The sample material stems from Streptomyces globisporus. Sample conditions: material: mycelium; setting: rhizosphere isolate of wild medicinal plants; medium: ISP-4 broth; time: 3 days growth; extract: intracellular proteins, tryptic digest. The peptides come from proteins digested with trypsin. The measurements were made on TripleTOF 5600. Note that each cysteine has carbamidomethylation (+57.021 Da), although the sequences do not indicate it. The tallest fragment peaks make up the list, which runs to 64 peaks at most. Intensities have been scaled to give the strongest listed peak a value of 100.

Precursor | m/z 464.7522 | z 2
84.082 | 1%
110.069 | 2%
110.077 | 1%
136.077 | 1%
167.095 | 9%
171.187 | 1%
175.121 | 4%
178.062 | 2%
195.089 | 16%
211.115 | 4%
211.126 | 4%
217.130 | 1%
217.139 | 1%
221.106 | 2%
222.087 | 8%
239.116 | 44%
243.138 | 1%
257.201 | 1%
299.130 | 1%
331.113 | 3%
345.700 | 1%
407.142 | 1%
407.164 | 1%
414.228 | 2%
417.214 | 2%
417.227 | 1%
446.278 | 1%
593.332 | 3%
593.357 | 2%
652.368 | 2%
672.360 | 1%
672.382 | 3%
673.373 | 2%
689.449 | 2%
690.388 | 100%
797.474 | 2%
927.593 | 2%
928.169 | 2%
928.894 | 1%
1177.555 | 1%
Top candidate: THPFTAVR (confidence 99%)
Modified residues: none | Formula: C42H65N13O11 | Calculated mass: 927.4926 Da | Precursor mass error: -3.0 ppm | Share of listed intensity explained: 71% | Bonds covered: 5 of 7 | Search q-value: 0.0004 | Stretches of unproven order: T5-V7
Peaks accounted for: y1 at 175.121 | y4 at 446.278 | y5 at 593.332 | y6 at 690.388 | y6 2+ at 345.700 | y7 2+ at 414.228 | b2 at 239.116 | y6-H2O at 672.382 | y6-NH3 at 673.373 | b2-H2O at 221.106 | a2 at 211.115 | internal PFTA at 417.214 | imm(H) at 110.069